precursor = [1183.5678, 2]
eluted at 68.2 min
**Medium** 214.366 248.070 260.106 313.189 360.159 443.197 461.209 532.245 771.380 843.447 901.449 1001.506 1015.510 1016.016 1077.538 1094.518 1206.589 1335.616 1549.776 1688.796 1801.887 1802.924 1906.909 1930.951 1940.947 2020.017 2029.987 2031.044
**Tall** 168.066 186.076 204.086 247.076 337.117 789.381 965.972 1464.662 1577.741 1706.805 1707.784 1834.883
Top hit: MDLTAKELEEERATALEVC[+57.0215]SA
Confidence in the match: 0.99
Alternative assignments: none
Modifications: carbamidomethylation on C19
Elemental formula: C97H164N26O38S2
Precursor error: +2.9 ppm
Share of listed intensity explained: 60%
Bonds covered: 14 of 20
Peak identities: 247.076 b2, 248.070 internal-C[+57.0215]S, 260.106 internal-VC[+57.0215], 337.117 y3, 360.159 b3, 443.197 b4-H2O, 461.209 b4, 532.245 b5, 771.380 b7-H2O, 789.381 b7, 901.449 b16++, 965.972 b17++, 1015.510 b18++, 1077.538 y10, 1206.589 y11, 1335.616 y12, 1464.662 y13, 1577.741 y14, 1688.796 b15, 1706.805 y15, 1801.887 b16, 1834.883 y16, 1930.951 b17, 2029.987 b18

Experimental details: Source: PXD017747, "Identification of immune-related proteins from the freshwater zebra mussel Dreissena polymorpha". Sample organism: Dreissena polymorpha. Digestion protease: trypsin. The mass spectrometer used for acquisition was Q Exactive HF.